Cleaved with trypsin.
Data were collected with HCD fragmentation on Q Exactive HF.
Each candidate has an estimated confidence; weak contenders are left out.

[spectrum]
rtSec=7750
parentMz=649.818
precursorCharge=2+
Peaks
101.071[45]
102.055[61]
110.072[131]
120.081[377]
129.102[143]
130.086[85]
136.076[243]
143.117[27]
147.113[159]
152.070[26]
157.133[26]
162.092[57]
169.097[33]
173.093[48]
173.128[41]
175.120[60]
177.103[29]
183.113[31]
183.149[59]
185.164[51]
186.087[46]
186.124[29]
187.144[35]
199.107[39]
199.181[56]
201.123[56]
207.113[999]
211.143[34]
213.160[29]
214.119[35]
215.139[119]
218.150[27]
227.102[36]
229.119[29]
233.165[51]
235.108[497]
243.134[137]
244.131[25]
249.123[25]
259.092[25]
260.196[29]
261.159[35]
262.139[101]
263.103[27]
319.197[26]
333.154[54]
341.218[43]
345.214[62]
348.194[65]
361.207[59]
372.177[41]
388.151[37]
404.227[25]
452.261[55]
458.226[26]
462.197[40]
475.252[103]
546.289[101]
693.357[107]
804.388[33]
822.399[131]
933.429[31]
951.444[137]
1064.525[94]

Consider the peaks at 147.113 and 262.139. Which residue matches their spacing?
The gap equals 115.026 and corresponds to aspartate (D), which has a residue mass of 115.027.

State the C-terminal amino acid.
K, that is, lysine.

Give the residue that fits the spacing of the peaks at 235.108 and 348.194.
The gap is 113.086, which matches leucine or isoleucine (L/I), residue mass 113.084.

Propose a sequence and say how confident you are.
SFLEEFANVDK
Conf.: very strong

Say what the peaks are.
147.113 (y1 +K), 262.139 (y2 +D), 361.207 (y3 +V), 475.252 (y4 +N), 546.289 (y5 +A), 693.357 (y6 +F), 822.399 (y7 +E), 951.444 (y8 +E), 1064.525 (y9 +L), 235.108 (b2 +SF), 348.194 (b3 +L), 129.102 (y1-H2O), 130.086 (y1-NH3), 244.131 (y2-H2O), 458.226 (y4-NH3), 804.388 (y7-H2O), 933.429 (y8-H2O), 207.113 (a2), 186.087 (internal AN), 186.124 (internal NV-CO), 214.119 (internal NV), 215.139 (internal LE-CO), 233.165 (internal FL-CO), 243.134 (internal LE), 259.092 (internal EE), 261.159 (internal FL), 333.154 (internal FAN), 372.177 (internal LEE), 462.197 (internal EFAN), 102.055 (imm(E)), 120.081 (imm(F))